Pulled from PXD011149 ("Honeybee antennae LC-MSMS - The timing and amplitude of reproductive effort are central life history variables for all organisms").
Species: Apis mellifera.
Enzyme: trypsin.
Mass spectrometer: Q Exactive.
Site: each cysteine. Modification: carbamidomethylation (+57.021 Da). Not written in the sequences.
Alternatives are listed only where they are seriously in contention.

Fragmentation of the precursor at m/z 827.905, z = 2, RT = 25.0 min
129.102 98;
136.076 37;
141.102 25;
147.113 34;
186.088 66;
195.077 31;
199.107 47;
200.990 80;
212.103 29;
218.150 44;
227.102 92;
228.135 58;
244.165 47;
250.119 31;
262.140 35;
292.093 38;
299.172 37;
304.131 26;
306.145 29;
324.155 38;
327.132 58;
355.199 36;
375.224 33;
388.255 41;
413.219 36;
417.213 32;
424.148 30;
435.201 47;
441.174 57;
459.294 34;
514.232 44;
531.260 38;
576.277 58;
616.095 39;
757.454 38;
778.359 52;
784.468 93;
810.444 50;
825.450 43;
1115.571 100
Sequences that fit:
* NPDNVDNEANLAAVAK, probability 0.99
Modified residues: none
Formula: C68H111N21O27
Matched intensity: 34%
Protein: Talin-1 isoform X5 (LOC551272, A0A7M7MTG3)
Protein positions: 1198-1213
Species: Apis mellifera
Explained peaks: 129.102 y1-H2O, 147.113 y1, 195.077 b2-NH3, 212.103 b2, 218.150 y2, 299.172 internal ANL, 327.132 b3, 388.255 y4, 424.148 b4-NH3, 441.174 b4, 459.294 y5, 757.454 y8, 1115.571 y11